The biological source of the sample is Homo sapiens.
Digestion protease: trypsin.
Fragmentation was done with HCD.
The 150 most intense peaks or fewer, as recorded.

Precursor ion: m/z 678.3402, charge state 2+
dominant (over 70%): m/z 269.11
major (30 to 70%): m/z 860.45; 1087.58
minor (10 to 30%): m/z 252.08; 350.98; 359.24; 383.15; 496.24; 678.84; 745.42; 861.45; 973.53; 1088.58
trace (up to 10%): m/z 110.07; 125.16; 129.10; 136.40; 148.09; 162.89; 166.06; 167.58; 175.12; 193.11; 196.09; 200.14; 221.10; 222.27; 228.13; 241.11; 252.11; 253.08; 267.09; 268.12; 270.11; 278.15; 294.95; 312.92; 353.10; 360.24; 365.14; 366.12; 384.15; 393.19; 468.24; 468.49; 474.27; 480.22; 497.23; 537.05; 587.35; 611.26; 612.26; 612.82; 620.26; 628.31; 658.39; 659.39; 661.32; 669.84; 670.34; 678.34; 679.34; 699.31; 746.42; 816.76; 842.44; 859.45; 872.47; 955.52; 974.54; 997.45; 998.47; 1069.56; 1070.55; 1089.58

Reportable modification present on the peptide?
Yes, it has deamidation on N5.

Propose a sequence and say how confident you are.
MHNLN(+0.98)SALDALR (99%)

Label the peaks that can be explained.
175.12 is y1 | 359.24 is y3 | 474.27 is y4 | 587.35 is y5 | 658.39 is y6 | 745.42 is y7 | 860.45 is y8 | 973.53 is y9 | 1087.58 is y10 | 612.82 is y11^2+ | 269.11 is b2 | 383.15 is b3 | 496.24 is b4 | 611.26 is b5 | 997.45 is b9 | 842.44 is y8-H2O | 955.52 is y9-H2O | 1069.56 is y10-H2O | 365.14 is b3-H2O | 366.12 is b3-NH3 | 241.11 is a2 | 468.24 is a4 | 678.34 is parent^2+ | 200.14 is NL-CO internal | 228.13 is NL internal | 110.07 is imm. H | 270.11 is b2 13C | 360.24 is y3 13C | 384.15 is b3 13C | 497.23 is b4 13C | 612.26 is b5 13C | 659.39 is y6 13C | 746.42 is y7 13C | 861.45 is y8 13C | 1070.55 is y10-H2O 13C | 1088.58 is y10 13C | 1089.58 is y10 13C2

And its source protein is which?
Neurogenin-3 (NEUROG3, Q9Y4Z2), residues 96 to 107.